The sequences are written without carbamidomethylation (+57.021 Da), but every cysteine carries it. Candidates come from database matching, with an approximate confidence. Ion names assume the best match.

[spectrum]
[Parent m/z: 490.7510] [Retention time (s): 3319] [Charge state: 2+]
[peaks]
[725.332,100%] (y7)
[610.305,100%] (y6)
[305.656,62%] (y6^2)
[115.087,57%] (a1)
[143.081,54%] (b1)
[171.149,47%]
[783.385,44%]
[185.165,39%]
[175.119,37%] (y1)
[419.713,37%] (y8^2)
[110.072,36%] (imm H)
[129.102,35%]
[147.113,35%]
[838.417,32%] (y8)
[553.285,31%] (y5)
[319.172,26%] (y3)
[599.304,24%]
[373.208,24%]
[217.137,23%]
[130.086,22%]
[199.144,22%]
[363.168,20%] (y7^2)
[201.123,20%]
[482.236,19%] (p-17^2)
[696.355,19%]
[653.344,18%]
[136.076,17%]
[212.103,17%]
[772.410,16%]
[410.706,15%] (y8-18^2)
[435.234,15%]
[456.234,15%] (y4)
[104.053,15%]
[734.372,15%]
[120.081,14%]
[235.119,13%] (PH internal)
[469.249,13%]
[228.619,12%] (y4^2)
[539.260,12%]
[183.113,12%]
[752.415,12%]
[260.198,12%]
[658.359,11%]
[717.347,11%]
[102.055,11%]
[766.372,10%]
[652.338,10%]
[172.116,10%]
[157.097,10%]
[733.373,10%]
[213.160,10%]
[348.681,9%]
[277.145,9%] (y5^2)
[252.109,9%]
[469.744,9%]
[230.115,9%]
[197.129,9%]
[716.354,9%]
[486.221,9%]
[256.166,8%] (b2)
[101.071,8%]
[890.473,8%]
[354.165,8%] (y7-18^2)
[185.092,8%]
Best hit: (+43.01)-VIDGPHSGR (prob. 99%)
Modifications: carbamylation on the N-terminus | Mass error: +4.0 ppm | Intensity explained: 49% | Protein: Transcription elongation factor SPT5 (SUPT5H, O00267) | Organism: Homo sapiens | Observed mass: 979.487 Da | Residues the ladder does not order: S7-G8

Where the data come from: Derived from Homo sapiens. Experimental condition: material: cell line; strain: KURAMOCHI. Proteolysis: trypsin. How were the ions fragmented? By HCD.